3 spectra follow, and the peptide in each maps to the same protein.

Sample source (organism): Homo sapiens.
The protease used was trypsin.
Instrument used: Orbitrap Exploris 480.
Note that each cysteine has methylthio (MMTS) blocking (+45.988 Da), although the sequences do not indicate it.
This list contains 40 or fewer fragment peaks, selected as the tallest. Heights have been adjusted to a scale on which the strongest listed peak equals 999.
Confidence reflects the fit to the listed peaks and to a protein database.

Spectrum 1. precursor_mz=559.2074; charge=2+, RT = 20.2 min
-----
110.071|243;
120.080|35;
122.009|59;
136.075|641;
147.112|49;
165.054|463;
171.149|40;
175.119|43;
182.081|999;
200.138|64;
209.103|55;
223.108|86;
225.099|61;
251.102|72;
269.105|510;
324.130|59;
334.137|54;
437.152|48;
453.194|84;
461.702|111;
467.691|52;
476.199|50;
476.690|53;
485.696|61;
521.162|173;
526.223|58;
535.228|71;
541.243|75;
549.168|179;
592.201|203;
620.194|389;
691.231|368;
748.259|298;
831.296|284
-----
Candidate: CFDHAAGTSY [0.99]
Peak assignments: y1 182.081, b5 620.194, b6 691.231, b7 748.259, y2-H2O 251.102, b8-H2O 831.296, a1 122.009, a5 592.201, internal HA 209.103, internal DHA 324.130, immonium H 110.071, immonium F 120.080, immonium Y 136.075

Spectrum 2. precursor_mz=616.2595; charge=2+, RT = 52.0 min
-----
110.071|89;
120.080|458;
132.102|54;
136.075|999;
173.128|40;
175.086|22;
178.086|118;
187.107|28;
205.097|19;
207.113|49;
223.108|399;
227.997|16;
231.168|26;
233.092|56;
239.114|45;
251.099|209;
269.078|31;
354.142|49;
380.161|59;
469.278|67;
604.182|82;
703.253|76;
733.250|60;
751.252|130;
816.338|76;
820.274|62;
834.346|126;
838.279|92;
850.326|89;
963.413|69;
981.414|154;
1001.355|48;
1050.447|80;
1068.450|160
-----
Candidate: YSFCTDHTVL [0.99]
Peak assignments: y1 132.102, y2 231.168, y4 469.278, y7 834.346, y8 981.414, y9 1068.450, b2 251.099, b8 1001.355, y7-H2O 816.338, y8-H2O 963.413, y9-H2O 1050.447, b2-H2O 233.092, b3-H2O 380.161, a2 223.108, internal HT 239.114, internal TDH 354.142, immonium H 110.071, immonium F 120.080, immonium Y 136.075

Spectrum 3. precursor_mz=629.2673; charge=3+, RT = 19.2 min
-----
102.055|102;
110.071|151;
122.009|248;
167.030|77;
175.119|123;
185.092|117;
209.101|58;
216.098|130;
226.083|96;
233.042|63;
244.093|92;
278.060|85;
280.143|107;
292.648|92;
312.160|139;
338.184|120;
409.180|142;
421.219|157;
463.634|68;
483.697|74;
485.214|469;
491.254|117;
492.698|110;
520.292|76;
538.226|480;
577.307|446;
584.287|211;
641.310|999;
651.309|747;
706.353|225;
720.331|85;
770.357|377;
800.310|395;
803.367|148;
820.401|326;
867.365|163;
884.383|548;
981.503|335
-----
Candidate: AAHEEICTTNEGVM[+15.9949]YR [0.99]
Peak assignments: y1 175.119, y2 338.184, y3 485.214, y4 584.287, y4^2 292.648, y5 641.310, y6 770.357, y7 884.383, b3 280.143, b4 409.180, b5 538.226, b6 651.309, b7 800.310, y3-CH4SO 421.219, y4-CH4SO 520.292, y5-CH4SO 577.307, y6-CH4SO 706.353, y7-CH4SO 820.401, y7-NH3 867.365, b9-H2O^2 492.698, internal TN 216.098, internal NE-H2O 226.083, internal NE 244.093, immonium E 102.055, immonium H 110.071

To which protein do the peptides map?
Fibronectin (FN1, P02751).